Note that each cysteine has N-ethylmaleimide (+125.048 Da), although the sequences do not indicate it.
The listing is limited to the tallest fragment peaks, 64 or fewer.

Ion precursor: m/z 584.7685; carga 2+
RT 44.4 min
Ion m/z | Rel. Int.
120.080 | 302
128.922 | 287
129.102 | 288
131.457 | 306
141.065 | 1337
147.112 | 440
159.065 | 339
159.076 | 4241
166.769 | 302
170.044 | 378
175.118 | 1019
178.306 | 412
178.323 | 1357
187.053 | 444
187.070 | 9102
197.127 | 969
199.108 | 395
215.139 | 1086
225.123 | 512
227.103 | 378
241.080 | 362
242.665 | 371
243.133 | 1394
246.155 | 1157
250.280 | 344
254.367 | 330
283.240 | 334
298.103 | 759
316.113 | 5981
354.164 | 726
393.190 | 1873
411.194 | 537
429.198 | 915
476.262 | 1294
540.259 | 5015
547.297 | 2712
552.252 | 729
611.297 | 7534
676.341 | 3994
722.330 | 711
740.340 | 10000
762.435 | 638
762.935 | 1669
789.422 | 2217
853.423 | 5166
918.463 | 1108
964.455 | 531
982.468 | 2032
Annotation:
120.080,immonium F
159.076,a2
175.118,y1
187.070,b2
215.139,int(EL-CO)
225.123,int(EL-H2O)
243.133,int(EL)
246.155,y2
298.103,b3-H2O
316.113,b3
393.190,y3
429.198,b4
476.262,y4-CH4SO
540.259,y4
547.297,y5-CH4SO
611.297,y5
676.341,y6-CH4SO
722.330,y6-H2O
740.340,y6
789.422,y7-CH4SO
853.423,y7
918.463,y8-CH4SO
964.455,y8-H2O
982.468,y8
Likeliest peptide: GEELEAFM(ox)AR
ID confidence: high
Monoisotopic mass: 1167.5230 Da
Precursor mass error: -0.5 ppm
Matched intensity: 84%
Backbone bonds with an ion: 8 of 9
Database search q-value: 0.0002

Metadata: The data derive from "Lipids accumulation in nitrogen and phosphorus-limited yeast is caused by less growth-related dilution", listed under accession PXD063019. Species in the dataset: Yarrowia lipolytica and Rhodotorula toruloides. Sample conditions: strain: IFO0880; material: cells; method: label-free data-dependent acquisition, Orbitrap Fusion Lumos. Protein cleavage by trypsin. MS/MS fragmentation: HCD.